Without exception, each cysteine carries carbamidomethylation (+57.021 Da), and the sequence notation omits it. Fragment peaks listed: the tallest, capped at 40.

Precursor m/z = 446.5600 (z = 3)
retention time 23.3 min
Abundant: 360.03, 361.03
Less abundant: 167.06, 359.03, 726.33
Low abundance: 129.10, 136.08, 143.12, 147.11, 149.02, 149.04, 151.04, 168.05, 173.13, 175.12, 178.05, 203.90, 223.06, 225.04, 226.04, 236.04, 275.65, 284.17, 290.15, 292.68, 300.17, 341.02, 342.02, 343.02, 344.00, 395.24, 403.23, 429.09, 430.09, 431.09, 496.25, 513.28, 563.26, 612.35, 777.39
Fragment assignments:
175.12	y_1
290.15	y_2
403.23	y_3
563.26	y_4
726.33	y_5
513.28	b_5
612.35	b_6
496.25	b_5-17
136.08	imm. Y
Sequences that fit:
* VKGNNVYCLDR: 99%
Error: +1.8 ppm; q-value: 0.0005; Protein: Coatomer subunit alpha (COPA, P53621); Residues: 573-583; Organism: Homo sapiens; Residues whose order the peaks leave open: V1-N5

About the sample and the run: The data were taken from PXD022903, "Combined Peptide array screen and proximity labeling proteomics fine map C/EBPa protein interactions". The analysed material came from Homo sapiens. Recorded for this sample: strain: NB4; material: cells; extract: neutravidin pulldown of biotinylated proteins; method: BioID, label-free DDA, Q Exactive HF-X. Protein cleavage by trypsin. Note that fragmentation was by HCD.